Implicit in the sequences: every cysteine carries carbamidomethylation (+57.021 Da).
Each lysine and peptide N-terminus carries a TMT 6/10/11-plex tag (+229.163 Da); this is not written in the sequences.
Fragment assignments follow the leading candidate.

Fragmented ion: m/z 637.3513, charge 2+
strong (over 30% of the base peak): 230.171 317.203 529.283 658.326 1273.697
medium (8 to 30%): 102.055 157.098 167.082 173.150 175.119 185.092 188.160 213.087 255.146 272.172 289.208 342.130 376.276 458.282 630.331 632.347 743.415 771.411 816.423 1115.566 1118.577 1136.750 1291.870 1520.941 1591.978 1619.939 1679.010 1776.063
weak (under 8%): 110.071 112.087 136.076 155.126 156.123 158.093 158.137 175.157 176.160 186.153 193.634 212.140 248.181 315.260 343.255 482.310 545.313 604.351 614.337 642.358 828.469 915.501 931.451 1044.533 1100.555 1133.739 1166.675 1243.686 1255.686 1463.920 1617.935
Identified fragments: 175.119 [y1 +R] | 272.172 [y2 +P] | 642.358 [y6] | 816.423 [y8 +SS] | 931.451 [y9 +D] | 343.255 [b1 +L] | 458.282 [b2 +D] | 545.313 [b3 +S] | 632.347 [b4 +S] | 828.469 [b6 +PV] | 915.501 [b7 +S] | 158.093 [y1-NH3] | 255.146 [y2-NH3] | 614.337 [b4-H2O] | 315.260 [a1] | 604.351 [a4] | 1273.697 [precursor] | 112.087 [immonium R-NH3] | 230.171 [cleaved tag]
Leading candidate: LDSSPVSSPR (99%)
Modified residues: only the fixed ones
Molecular formula: C51[13C]4H93N14[15N]O19
Monoisotopic mass: 1272.6877 Da
Backbone bonds with an ion: 8 of 9
From protein: Zinc finger C3H1 domain-containing protein (ZFC3H1, O60293)
Location: 946-955
Organism: Homo sapiens
Order not shown by the fragments: P5-V6

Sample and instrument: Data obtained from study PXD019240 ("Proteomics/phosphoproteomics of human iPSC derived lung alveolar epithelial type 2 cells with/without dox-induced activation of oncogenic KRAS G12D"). Organism: Homo sapiens. Sample conditions: strain: iPSC line with NKX2-1 GFP and SFTPC tdTomato reporters; material: iPSC-derived alveolar epithelial type 2 cells; genotype: doxycycline-inducible KRAS G12D in AAVS1; extract: whole proteome; tmt mix: doxycycline vs vehicle. Proteins were digested with trypsin. Acquisition was done on Q Exactive HF-X. Where isotope peaks gave a fragment's charge, it was converted to its singly charged m/z.